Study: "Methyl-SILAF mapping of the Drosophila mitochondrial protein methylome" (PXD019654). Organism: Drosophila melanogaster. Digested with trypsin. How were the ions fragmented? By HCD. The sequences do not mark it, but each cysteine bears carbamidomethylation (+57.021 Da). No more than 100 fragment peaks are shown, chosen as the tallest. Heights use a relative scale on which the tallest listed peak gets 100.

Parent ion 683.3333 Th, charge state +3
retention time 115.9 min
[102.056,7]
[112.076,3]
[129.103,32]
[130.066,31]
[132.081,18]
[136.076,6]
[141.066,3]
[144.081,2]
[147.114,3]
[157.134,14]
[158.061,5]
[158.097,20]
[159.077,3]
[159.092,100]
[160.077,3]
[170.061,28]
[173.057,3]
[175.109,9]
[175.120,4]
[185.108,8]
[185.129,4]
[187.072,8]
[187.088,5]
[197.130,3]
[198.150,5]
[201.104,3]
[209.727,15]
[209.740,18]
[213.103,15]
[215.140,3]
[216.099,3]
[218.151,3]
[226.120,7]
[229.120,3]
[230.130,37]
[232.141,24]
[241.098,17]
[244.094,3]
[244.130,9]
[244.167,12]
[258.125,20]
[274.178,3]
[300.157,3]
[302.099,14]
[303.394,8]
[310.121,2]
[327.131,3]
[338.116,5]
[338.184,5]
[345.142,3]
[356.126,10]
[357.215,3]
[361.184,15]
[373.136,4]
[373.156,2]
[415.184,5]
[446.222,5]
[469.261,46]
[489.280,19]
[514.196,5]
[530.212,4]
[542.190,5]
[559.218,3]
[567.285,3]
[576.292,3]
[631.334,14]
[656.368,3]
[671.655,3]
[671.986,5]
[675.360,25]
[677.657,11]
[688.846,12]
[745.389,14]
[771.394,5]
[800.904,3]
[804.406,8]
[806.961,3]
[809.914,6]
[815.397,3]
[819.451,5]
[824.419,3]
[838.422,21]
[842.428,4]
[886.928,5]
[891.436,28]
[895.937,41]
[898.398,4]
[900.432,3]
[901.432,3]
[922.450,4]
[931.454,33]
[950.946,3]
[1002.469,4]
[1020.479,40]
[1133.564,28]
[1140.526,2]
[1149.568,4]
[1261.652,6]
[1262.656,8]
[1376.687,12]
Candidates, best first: {"WADGEIDKIESEWKEGR": 0.99}
Modified residues: none; Elemental formula: C90H134N24O31; Matched intensity: 59%; Backbone bonds with an ion: 16 of 16; Protein's organism: Drosophila melanogaster; Observed mass: 2046.978 Da; Residues the ladder does not order: none
Fragment matches: 159.09 -> W immonium, 895.94 -> y15++, 1020.48 -> y8+, 230.13 -> a2+, 931.45 -> y16++, 1133.56 -> y9+, 891.44 -> y7+, 675.36 -> y5+, 232.14 -> y2+, 838.42 -> y14++, 258.13 -> b2+, 489.28 -> y4+, 361.18 -> y3+, 631.33 -> y10++, 302.10 -> internal DGE, 745.39 -> y12++, 1376.69 -> y11+, 688.85 -> y11++, 677.66 -> precursor-NH3+++, 244.13 -> internal DK, 804.41 -> y6+, 187.07 -> internal AD, 1262.66 -> y10+ isotope, 102.06 -> E immonium, 1261.65 -> y10+, 809.91 -> y13++, 446.22 -> y7++, 886.93 -> y15-H2O++, 338.18 -> y5++, 415.18 -> internal DGEI, 175.12 -> y1+, 1002.47 -> y8-H2O+, 373.14 -> internal ADGE, 922.45 -> y16-H2O++, 898.40 -> b8-NH3+, 567.29 -> y9++, 173.06 -> internal DG, 357.22 -> internal IDK, 159.08 -> internal AD-CO, 800.90 -> y13-H2O++, 559.22 -> b5+, 244.09 -> internal ADG, 229.12 -> internal ID, 300.16 -> internal GEI, 1140.53 -> b10-NH3+, 373.16 -> b3+